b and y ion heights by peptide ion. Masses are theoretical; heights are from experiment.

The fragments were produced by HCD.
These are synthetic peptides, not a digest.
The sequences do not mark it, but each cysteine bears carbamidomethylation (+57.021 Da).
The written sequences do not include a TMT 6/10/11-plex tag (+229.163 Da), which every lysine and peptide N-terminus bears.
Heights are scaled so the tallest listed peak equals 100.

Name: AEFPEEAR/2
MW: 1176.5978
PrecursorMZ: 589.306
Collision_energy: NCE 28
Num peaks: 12
175.119 23 y1
246.156 100 y2
301.207 10 b1
375.199 17 y3
430.250 16 b2
577.318 15 b3
601.294 4 y5
748.362 5 y6
803.414 8 b5
877.405 2 y7
932.456 18 b6
1003.493 4 b7

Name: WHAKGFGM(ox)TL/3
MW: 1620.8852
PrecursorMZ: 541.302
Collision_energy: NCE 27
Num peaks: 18
132.102 14 y1
233.150 59 y2
277.158 17 b2^2+
312.676 8 b3^2+
380.185 7 y3
416.250 7 b1
437.206 3 y4
491.305 61 b4^2+
519.816 25 b5^2+
553.308 22 b2
593.350 69 b6^2+
603.829 7 y9^2+
621.861 58 b7^2+
624.346 3 b3
641.296 5 y6
695.379 100 b8^2+
745.903 22 b9^2+
998.554 5 y7

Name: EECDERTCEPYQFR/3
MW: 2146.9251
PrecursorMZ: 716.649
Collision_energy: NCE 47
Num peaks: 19
175.119 100 y1
322.187 24 y2
359.213 59 b1
450.246 14 y3
488.255 47 b2
524.732 8 b6^2+
575.256 3 b7^2+
613.309 14 y4
628.796 5 y9^2+
648.286 48 b3
655.271 8 b8^2+
693.317 17 y10^2+
710.362 68 y5
719.792 8 b9^2+
763.313 73 b4
839.405 6 y6
892.356 14 b5
999.435 9 y7
1100.483 7 y8

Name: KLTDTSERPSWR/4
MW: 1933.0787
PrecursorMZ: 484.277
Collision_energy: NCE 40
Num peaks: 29
175.119 66 y1
273.145 14 y4^2+
294.218 20 b1^2+
350.760 15 b2^2+
351.196 23 y5^2+
361.198 10 y2
401.284 15 b3^2+
415.717 4 y6^2+
448.230 21 y3
458.797 100 b4^2+
459.233 4 y7^2+
463.942 10 b8^3+
496.293 1 b9^3+
509.321 19 b5^2+
509.757 76 y8^2+
525.303 6 b10^3+
545.283 94 y4
552.837 17 b6^2+
567.270 5 y9^2+
587.330 8 b11^3+
587.428 2 b1
617.358 12 b7^2+
617.794 4 y10^2+
674.336 8 y11^2+
695.409 1 b8^2+
701.384 2 y5
787.451 3 b10^2+
916.587 2 b4
1018.506 2 y8

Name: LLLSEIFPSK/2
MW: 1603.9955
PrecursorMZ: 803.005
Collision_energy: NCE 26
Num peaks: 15
343.254 33 b1
376.276 8 y1
456.338 38 b2
560.361 100 y3
569.422 50 b3
656.454 17 b4
707.429 62 y4
785.497 42 b5
820.513 33 y5
898.581 62 b6
949.556 12 y6
1036.588 46 y7
1045.650 67 b7
1149.672 25 y8
1262.756 21 y9

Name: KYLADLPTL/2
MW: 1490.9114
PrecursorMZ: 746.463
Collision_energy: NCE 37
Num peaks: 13
233.150 7 y2
330.202 15 y3
467.810 4 b4^2+
525.323 100 b5^2+
581.865 18 b6^2+
587.428 4 b1
630.392 5 b7^2+
680.916 3 b8^2+
750.491 2 b2
863.576 2 b3
934.613 2 b4
1049.640 18 b5
1162.724 5 b6

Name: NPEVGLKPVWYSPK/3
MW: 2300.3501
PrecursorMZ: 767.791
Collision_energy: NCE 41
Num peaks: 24
344.213 80 b1
376.276 41 y1
441.266 6 b2
473.328 100 y2
560.361 39 y3
570.308 36 b3
598.874 31 b7^2+
647.400 5 b8^2+
669.377 16 b4
696.934 12 b9^2+
723.424 23 y4
726.398 26 b5
731.945 4 y8^2+
789.974 4 b10^2+
816.997 3 y10^2+
839.482 17 b6
866.532 3 y11^2+
871.506 3 b11^2+
909.503 18 y5
915.022 2 b12^2+
979.579 6 y13^2+
1008.572 3 y6
1105.624 20 y7
1196.740 4 b7

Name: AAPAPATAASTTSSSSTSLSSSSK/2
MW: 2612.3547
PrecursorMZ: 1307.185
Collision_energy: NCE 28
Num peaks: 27
301.207 23 b1
372.244 100 b2
376.276 19 y1
463.308 13 y2
469.297 6 b3
540.334 73 b4
550.340 16 y3
637.372 13 y4
708.424 15 b6
724.404 26 y5
809.472 10 b7
880.509 15 b8
924.520 11 y7
951.546 33 b9
1037.521 17 y20^2+
1038.578 13 b10
1112.600 9 y9
1121.566 82 y22^2+
1139.626 12 b11
1157.085 39 y23^2+
1199.632 10 y10
1240.673 10 b12
1286.664 11 y11
1373.696 14 y12
1414.738 12 b14
1474.743 11 y13
1662.823 10 y15

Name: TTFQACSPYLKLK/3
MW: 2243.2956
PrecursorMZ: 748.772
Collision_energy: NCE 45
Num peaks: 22
331.218 61 b1
376.276 88 y1
423.812 8 y3^2+
432.266 84 b2
480.355 5 y4^2+
489.360 63 y2
579.334 86 b3
610.413 11 y6^2+
653.929 5 y7^2+
707.393 100 b4
769.462 3 y9^2+
778.430 56 b5
846.618 29 y3
878.479 3 b11^2+
938.460 29 b6
959.702 15 y4
1025.492 24 b7
1122.765 6 y5
1219.818 20 y6
1285.608 9 b9
1306.850 4 y7
1398.693 5 b10

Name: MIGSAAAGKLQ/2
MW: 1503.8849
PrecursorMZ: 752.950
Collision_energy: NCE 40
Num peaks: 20
147.076 5 y1
260.160 2 y2
361.211 100 b1
474.295 34 b2
531.316 19 b3
617.418 8 y3
618.348 25 b4
623.373 27 b9^2+
674.440 22 y4
679.915 9 b10^2+
689.385 30 b5
745.477 21 y5
760.422 30 b6
816.514 12 y6
831.460 16 b7
887.551 7 y7
888.481 8 b8
974.583 6 y8
1031.605 14 y9
1144.689 9 y10